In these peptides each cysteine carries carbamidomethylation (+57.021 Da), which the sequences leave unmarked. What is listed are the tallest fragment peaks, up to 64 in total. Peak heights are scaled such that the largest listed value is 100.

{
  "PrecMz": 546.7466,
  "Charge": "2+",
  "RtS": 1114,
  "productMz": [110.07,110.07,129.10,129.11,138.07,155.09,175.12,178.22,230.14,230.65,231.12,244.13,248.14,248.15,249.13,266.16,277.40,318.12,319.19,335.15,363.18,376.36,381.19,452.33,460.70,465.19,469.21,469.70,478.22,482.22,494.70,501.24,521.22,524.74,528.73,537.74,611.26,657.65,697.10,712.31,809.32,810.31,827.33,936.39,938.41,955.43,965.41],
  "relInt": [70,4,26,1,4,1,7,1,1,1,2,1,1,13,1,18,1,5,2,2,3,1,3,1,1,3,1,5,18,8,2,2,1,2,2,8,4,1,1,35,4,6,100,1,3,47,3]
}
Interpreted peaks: y1 = 175.12; y2 = 335.15; y3 = 482.22; y4 = 611.26; y5 = 712.31; y6 = 827.33; y7 = 955.43; y7(2+) = 478.22; b2 = 266.16; b3 = 381.19; y2-NH3 = 318.12; y3-NH3 = 465.19; y6-H2O = 809.32; y6-NH3 = 810.31; y7-NH3 = 938.41; y7-H2O(2+) = 469.21; y7-NH3(2+) = 469.70; b2-H2O = 248.15; b2-NH3 = 249.13; b3-H2O = 363.18; parent-H2O(2+) = 537.74; int. KD = 244.13; immonium H = 110.07
Suggested sequence: HKDTEFCR (near certain)
Modifications: only the fixed ones
Elemental formula: C45H69N15O15S
Monoisotopic mass: 1091.4818 Da
Matched intensity: 85%
Bond coverage: 7 of 7
Source protein: N-acetylglucosamine kinase-like protein (Fjoh_4589, A5FB36)
Taxon: Flavobacterium johnsoniae
Observed mass: 1091.479 Da
Order not shown by the fragments: none

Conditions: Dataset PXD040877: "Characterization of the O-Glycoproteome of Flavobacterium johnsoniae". organism=Flavobacterium johnsoniae UW101. Sample details: strain: UW101; extract: SDS-PAGE gel bands, trypsin digest. Proteolysis was carried out with trypsin. Measurements were performed with Orbitrap Fusion Lumos as the instrument.